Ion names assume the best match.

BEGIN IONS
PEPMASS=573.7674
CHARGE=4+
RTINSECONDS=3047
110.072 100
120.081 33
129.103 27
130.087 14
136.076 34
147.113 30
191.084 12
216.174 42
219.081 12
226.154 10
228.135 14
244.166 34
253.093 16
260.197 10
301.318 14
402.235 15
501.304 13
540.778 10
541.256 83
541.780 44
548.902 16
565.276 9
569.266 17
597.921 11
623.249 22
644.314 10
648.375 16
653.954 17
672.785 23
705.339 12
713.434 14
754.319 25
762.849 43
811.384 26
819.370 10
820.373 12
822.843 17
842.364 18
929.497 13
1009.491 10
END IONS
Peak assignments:
110.072 immonium H
120.081 immonium F
129.103 y1-H2O
130.087 y1-NH3
136.076 immonium Y
147.113 y1
226.154 y2-H2O
244.166 y2
402.235 y4
501.304 y5
548.902 b14 3+
569.266 b5
597.921 b15 3+
623.249 b11 2+
644.314 y11 2+
648.375 y6
672.785 b12 2+
754.319 b13 2+
822.843 b14 2+
842.364 b8
Best match: PRAEDSGEYHCVYHFVSAPK (99%)
Molecular formula: C102H146N28O31S; Calculated monoisotopic mass: 2291.0430 Da; Precursor mass error: -1.1 ppm; Share of listed intensity explained: 53%; Cleavages seen: 11 of 19; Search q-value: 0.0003; From protein: Neuroplastin (Nptn, P97300); Residues: 207-226; Species: Mus musculus; Neutral mass: 2291.040 Da; Order not shown by the fragments: P1-D5, S6-E8, H10-C11, S17-A18

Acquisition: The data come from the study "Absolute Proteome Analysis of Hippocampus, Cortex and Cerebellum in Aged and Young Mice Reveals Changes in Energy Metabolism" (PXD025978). The sample was taken from Mus musculus. Recorded for this sample: strain: C57BL/10J; extract: SDS lysate, MED FASP LysC and trypsin digest. The peptides come from proteins digested with trypsin. Mass spectrometer Q Exactive HF, fragmentation HCD.